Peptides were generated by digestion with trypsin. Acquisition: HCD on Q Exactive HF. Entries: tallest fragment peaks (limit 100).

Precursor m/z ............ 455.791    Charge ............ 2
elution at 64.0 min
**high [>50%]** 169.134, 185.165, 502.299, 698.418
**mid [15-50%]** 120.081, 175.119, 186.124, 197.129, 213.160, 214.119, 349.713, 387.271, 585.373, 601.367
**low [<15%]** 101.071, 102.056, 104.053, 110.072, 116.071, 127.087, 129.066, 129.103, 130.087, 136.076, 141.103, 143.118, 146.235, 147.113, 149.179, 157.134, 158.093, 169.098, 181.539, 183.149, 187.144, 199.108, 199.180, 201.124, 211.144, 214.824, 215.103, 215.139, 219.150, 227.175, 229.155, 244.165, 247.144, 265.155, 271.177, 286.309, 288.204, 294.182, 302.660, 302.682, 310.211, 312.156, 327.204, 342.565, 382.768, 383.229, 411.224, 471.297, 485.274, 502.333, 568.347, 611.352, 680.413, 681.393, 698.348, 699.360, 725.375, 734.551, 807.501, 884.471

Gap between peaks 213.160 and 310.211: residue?
The residue matching the gap of 97.051 is proline (P), residue mass 97.053.

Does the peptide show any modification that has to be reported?
Negative.

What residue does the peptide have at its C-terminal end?
R (arginine).

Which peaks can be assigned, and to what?
698.418 (y6) | 185.165 (a2) | 502.299 (y4) | 169.134 (int. PV-CO) | 601.367 (y5) | 349.713 (y6(2+)) | 175.119 (y1) | 387.271 (y3) | 213.160 (b2) | 197.129 (int. PV) | 312.156 (int. PVD) | 288.204 (y2) | 411.224 (int. PVDV) | 681.393 (y6-NH3) | 271.177 (y2-NH3) | 183.149 (int. IP-CO) | 158.093 (y1-NH3) | 485.274 (y4-NH3) | 211.144 (int. IP) | 680.413 (y6-H2O) | 310.211 (b3) | 215.103 (int. VD)

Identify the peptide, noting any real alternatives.
VIPVDVLR
Certainty: 0.99

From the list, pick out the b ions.
b2 and b3.

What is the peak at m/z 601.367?
For m/z 601.367, the assignment is y5: the last 5 residues (VDVLR), charge 1+.

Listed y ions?
y1, y2, y3, y4, y5 and y6.